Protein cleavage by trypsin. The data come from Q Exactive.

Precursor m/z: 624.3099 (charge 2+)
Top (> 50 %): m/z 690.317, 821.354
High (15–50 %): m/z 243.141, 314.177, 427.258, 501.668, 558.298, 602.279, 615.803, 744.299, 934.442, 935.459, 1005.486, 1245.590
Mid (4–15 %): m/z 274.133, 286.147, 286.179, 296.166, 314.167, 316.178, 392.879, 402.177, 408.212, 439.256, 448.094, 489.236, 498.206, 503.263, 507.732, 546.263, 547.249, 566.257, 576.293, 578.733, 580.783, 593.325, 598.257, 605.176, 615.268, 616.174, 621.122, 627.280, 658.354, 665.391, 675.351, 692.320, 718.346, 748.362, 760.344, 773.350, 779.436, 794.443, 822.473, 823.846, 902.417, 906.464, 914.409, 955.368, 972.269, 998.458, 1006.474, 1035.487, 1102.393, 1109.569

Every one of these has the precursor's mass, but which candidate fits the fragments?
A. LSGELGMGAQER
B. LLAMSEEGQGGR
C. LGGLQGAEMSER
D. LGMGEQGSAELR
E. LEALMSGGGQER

LEALMSGGGQER, candidate E.

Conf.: 0.99
Marked peaks: 286.15 [y2-H2O] | 286.18 [a3] | 296.17 [b3-H2O] | 314.17 [b3] | 402.18 [y8-H2O^2] | 427.26 [b4] | 489.24 [y4] | 546.26 [y5] | 558.30 [b5] | 615.80 [prec-NH3^2] | 690.32 [y7] | 821.35 [y8] | 934.44 [y9] | 1005.49 [y10]